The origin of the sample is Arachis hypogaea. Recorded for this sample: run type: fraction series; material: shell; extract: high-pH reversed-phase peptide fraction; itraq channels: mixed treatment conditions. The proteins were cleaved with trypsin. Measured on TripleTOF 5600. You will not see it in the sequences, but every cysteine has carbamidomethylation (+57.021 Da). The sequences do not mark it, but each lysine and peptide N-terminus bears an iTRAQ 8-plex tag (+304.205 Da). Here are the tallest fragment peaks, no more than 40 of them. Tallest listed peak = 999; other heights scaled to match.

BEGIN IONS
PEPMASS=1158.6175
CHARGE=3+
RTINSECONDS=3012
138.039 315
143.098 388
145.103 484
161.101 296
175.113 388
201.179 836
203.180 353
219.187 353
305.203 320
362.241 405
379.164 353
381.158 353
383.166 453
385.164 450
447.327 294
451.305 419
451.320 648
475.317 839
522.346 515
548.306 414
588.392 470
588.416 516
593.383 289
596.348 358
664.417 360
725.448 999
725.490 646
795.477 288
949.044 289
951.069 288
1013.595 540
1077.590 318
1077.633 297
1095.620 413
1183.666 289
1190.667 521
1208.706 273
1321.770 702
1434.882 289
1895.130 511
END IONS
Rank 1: GLIHPGESILIEPTSGNTGIGLAFMAAAK
Confidence: firm, 99%
Elemental formula: C142[13C]14H257N39[15N]2O45S
Calculated monoisotopic mass: 3472.9213 Da
Precursor error: -26.1 ppm
Explained intensity: 51%
Cleavages seen: 15 of 28
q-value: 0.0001
Neutral mass: 3472.831 Da
Stretches of unproven order: P5-S8, E12-I20, G21-L22, A23-F24
Identified fragments: {"y1 +K": 451.320, "y2 +A": 522.346, "y3 +A": 593.383, "y4 +A": 664.417, "y5 +M": 795.477, "y7 +AF": 1013.595, "y9 +GL": 1183.666, "b1 +G": 362.241, "b2 +L": 475.317, "b3 +I": 588.392, "b4 +H": 725.448, "b8": 1095.620, "b8++": 548.306, "b9 +I": 1208.706, "b10 +L": 1321.770, "b11 +I": 1434.882, "b8-H2O": 1077.590, "b9-H2O": 1190.667, "a2": 447.327}